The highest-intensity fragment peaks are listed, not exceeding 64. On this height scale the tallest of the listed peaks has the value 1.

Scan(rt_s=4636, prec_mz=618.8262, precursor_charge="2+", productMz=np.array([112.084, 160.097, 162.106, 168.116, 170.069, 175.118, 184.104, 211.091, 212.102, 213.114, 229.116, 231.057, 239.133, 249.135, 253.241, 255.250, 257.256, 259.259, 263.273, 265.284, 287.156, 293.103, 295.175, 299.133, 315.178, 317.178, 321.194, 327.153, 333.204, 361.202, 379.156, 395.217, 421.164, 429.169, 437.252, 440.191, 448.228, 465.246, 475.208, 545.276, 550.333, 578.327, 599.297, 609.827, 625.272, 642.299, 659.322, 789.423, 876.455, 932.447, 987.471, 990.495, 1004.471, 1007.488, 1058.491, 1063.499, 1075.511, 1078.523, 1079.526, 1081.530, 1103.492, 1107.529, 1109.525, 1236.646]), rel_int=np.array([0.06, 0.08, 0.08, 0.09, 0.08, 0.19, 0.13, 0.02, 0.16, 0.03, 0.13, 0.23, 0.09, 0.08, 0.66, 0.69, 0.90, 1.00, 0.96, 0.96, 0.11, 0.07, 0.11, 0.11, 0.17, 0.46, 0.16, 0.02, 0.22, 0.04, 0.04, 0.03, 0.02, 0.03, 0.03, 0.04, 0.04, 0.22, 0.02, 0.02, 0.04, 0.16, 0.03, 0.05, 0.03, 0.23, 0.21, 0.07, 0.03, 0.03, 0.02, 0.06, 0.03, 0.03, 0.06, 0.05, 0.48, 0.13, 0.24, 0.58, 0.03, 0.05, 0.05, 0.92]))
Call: (tmtpro)-C(cam)IPNSWR
Reliability: 0.90
Lower-ranked matches: none
Modifications: a TMTpro tag on the N-terminus and carbamidomethylation on C1
Molecular formula: C48[13C]7H86N14[15N]2O14S
Theoretical neutral mass: 1235.6406 Da
Precursor error: -2.2 ppm
Intensity explained: 18%
Backbone bonds with an ion: 5 of 6
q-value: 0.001
Precursor neutral mass: 1235.638 Da
Stretches of unproven order: P3-N4
Interpreted peaks:
| m/z | ion |
|---|---|
| 175.118 | y1 |
| 361.202 | y2 |
| 437.252 | a1 |
| 448.228 | y3 |
| 465.246 | b1 |
| 550.333 | a2 |
| 578.327 | b2 |
| 609.827 | p-H2O^2+ |
| 642.299 | y5-NH3 |
| 659.322 | y5 |
| 789.423 | b4 |
| 876.455 | b5 |
| 1236.646 | p |

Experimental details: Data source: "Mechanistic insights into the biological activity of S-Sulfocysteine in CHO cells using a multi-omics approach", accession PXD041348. The sample analysed here came from Cricetulus griseus. Sample details: run type: fraction series; strain: CHO-K1 GS; material: cells; extract: tryptic peptides, high pH reversed-phase fraction; fraction: fraction 4. Digest: trypsin. Data acquired on timsTOF Pro.